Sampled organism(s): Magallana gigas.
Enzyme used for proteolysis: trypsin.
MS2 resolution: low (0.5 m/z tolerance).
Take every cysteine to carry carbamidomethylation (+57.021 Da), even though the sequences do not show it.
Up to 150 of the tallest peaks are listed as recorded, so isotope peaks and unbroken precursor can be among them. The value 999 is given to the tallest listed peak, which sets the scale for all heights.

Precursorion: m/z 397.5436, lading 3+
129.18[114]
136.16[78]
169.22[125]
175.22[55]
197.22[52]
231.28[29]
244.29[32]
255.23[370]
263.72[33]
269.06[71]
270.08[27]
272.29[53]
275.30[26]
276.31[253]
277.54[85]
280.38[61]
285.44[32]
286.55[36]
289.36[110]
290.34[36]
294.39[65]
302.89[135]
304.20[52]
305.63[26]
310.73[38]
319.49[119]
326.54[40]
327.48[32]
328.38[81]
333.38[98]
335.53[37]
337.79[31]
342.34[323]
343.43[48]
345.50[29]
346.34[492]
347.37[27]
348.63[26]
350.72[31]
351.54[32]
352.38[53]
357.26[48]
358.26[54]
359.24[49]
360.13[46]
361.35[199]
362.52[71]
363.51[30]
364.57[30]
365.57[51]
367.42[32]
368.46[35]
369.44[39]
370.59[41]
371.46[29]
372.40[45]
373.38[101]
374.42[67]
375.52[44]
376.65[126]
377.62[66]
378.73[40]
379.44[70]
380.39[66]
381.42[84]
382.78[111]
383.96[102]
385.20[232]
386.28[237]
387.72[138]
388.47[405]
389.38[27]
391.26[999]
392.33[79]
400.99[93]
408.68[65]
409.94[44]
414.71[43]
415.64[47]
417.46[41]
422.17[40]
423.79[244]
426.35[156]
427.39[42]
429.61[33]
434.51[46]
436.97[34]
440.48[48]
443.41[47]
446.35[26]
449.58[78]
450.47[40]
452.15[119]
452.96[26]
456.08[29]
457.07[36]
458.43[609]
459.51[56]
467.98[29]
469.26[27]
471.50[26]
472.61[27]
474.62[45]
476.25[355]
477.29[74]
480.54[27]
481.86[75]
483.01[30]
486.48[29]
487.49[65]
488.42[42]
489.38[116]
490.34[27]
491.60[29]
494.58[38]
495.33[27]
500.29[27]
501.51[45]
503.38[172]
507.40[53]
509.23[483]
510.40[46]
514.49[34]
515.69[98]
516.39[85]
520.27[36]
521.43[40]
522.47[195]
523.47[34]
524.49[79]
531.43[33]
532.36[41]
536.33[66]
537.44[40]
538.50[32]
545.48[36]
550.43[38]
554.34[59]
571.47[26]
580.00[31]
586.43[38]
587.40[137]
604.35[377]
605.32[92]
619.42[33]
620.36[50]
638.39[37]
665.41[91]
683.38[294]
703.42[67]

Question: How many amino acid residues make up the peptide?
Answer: Residues: 10.

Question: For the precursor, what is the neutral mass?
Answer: 1189.609 Da. Working: subtract the proton mass 1.00728 from the m/z, then multiply by 3.

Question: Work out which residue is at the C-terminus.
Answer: R, arginine.

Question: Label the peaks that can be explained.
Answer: y1 at 175.22, y2 at 304.20, y3 at 361.35, y4 at 476.25, y5 at 604.35, y5 2+ at 302.89, y6 at 703.42, y7 2+ at 400.99, y8 2+ at 458.43, y9 2+ at 522.47, b2 at 276.31, b3 at 391.26, b5 at 587.40, b9 2+ at 509.23, y3 iso1 at 362.52, b3 iso1 at 392.33, y4 iso1 at 477.29, y5 iso1 at 605.32

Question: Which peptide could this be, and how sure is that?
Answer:
- FKDPVKDGER 0.99

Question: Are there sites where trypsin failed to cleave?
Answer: 2, C-terminal to K2 and K6.

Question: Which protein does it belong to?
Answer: H(+)-transporting two-sector ATPase (CGI_10014151, K1Q9V3), residues 605 to 614; the same sequence is also encoded elsewhere (other genes: 4).